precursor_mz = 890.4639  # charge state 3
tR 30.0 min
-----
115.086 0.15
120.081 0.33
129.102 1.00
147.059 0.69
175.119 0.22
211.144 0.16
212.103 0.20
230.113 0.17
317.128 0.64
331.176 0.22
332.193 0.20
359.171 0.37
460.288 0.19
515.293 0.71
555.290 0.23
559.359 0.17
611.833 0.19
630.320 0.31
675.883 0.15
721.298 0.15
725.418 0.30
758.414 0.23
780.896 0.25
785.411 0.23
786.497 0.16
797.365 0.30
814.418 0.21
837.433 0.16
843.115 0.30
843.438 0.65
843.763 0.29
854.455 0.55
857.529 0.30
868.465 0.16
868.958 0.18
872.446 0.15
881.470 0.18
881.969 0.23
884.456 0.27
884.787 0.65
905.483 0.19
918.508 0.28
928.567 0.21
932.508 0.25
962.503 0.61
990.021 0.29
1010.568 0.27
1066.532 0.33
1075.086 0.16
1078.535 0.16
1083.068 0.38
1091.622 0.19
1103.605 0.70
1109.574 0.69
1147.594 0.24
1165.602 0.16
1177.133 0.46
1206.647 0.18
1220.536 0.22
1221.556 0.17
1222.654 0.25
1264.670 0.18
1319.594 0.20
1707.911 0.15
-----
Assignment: AGTFQWDKNGDVKIFGFKDAPTAR
Est. probability: 0.90
PTMs: none
Backbone bonds with an ion: 15 of 23
Neutral mass: 2668.370 Da
Peak labels:
y5	515.29
y10	1109.57
p-NH3 3+	884.79
y9	962.50
y19 2+	1083.07
b4-H2O	359.17
immonium F	120.08
y6	630.32
y13 2+	725.42
y18 2+	990.02
p-H2O 3+	884.46
y11	1222.65
y17 2+	932.51
b14 2+	780.90
y10 2+	555.29
y7	758.41
b11	1220.54
y1	175.12
b3-H2O	212.10
b12	1319.59
y11 2+	611.83
y8	905.48
y16 2+ M+1	868.96
b3	230.11
y16 2+	868.47
y12 2+	675.88

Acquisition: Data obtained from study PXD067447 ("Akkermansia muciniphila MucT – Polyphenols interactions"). The origin of the sample is Akkermansia muciniphila ATCC BAA-835. Experimental condition: strain: MucT (ATCC BAA-835); material: cells; medium: basal medium; treatment: vehicle control; time: 21 h. Cleavage enzyme: trypsin. Spectra were recorded on Orbitrap Exploris 480 using HCD fragmentation.